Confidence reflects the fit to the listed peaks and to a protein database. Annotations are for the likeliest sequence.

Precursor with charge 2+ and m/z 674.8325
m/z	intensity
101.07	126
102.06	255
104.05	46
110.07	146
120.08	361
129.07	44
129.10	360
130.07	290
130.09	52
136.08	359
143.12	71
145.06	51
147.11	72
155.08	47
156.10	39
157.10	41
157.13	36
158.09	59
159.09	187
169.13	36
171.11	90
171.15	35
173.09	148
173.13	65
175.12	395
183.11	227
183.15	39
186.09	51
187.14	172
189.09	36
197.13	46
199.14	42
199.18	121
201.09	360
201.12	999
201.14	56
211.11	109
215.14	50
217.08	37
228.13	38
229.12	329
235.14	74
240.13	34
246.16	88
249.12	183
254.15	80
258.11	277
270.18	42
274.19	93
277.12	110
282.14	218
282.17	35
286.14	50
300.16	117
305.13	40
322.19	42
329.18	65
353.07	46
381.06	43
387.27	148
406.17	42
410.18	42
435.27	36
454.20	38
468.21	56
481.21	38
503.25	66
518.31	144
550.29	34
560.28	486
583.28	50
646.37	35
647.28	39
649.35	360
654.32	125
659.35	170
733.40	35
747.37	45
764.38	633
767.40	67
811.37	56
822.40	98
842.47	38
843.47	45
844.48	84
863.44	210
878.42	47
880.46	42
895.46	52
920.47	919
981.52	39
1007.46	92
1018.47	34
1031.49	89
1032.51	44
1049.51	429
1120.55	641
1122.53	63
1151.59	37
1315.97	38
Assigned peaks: 102.06 [a1], 104.05 [M immonium], 129.10 [int. GV-CO], 143.12 [int. VA-CO], 157.10 [int. GV], 158.09 [y1-NH3], 171.11 [int. VA], 173.09 [int. AE-CO], 175.12 [y1], 201.09 [int. AE], 201.12 [a2], 211.11 [b2-H2O], 229.12 [b2], 258.11 [int. AEG], 274.19 [y2], 282.14 [b3-H2O], 286.14 [int. EGV], 300.16 [b3], 387.27 [y3], 468.21 [b5-H2O], 518.31 [y4], 649.35 [y5], 764.38 [y6], 863.44 [y7], 920.47 [y8], 1031.49 [y9-H2O], 1049.51 [y9], 1120.55 [y10]
Top hit: EVAEGVDMMIVR
Assignment confidence: 99%
Mods: none
Theoretical neutral mass: 1347.6527 Da
Precursor mass error: -1.6 ppm
Matched intensity: 56%
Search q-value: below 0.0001
Measured neutral mass: 1347.650 Da

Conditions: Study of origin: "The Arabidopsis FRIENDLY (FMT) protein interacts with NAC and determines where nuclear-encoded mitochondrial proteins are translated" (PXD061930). The sample was sourced from Arabidopsis thaliana. Experimental condition: material: seedlings; time: 8 days growth, 6 h biotin labelling; medium: liquid medium; extract: streptavidin-purified biotinylated proteins, on-bead trypsin digest. Proteins were subjected to digestion with trypsin. What were the spectra measured on? Q Exactive Plus.